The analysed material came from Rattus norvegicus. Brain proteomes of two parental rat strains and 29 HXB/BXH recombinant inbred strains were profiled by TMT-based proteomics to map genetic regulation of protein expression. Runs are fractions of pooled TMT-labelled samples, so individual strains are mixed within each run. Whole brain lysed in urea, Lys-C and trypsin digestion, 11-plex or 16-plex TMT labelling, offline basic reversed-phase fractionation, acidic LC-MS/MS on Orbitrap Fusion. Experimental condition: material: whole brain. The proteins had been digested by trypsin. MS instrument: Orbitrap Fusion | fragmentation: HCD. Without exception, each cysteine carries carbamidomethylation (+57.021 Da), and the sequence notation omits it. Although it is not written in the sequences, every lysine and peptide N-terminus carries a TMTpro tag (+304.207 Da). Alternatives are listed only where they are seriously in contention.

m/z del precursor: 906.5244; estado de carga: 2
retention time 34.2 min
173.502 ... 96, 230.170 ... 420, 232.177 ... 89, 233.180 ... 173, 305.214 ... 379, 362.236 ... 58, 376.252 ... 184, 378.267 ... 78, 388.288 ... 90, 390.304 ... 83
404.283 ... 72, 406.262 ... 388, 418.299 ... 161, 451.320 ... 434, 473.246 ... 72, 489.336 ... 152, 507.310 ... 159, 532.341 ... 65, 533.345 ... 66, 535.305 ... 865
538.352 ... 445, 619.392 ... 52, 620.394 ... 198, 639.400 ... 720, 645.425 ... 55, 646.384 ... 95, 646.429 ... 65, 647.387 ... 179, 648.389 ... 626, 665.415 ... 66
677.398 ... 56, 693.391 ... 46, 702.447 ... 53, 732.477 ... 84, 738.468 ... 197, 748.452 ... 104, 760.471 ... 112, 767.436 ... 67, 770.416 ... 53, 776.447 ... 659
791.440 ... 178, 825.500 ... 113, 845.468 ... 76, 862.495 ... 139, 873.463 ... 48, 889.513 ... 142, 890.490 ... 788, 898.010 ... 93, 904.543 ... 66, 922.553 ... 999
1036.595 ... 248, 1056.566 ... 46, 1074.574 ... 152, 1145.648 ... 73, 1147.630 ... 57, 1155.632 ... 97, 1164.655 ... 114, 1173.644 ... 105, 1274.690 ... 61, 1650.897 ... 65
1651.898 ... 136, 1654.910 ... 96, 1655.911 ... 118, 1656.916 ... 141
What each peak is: y1 +K (451.320), y2 +S (538.352), y3 +T (639.400), y4 +V (738.468), y5 +S (825.500), y6 +P (922.553), y7 +N (1036.595), y8 +Q (1164.655), b1 +T (406.262), b2 +E (535.305), b3 +I (648.389), b4 +Q (776.447), b5 +N (890.490), b7 +PS (1074.574), b8 +V (1173.644), b9 +T (1274.690), y6-H2O (904.543), y8-NH3 (1147.630), b5-NH3 (873.463), b7-H2O (1056.566), b8-H2O (1155.632), a1 (378.267), a2 (507.310), a3 (620.394), a4 (748.452), a5 (862.495), a8 (1145.648), parent-NH3^2 (898.010), intact tag (305.214)
Peptide call: TEIQNPSVTSK
Conf.: 99%
Intensity explained: 69%
From protein: Bifunctional epoxide hydrolase 2 (Ephx2, P80299)
Observed mass: 1811.034 Da
Residues whose order the peaks leave open: none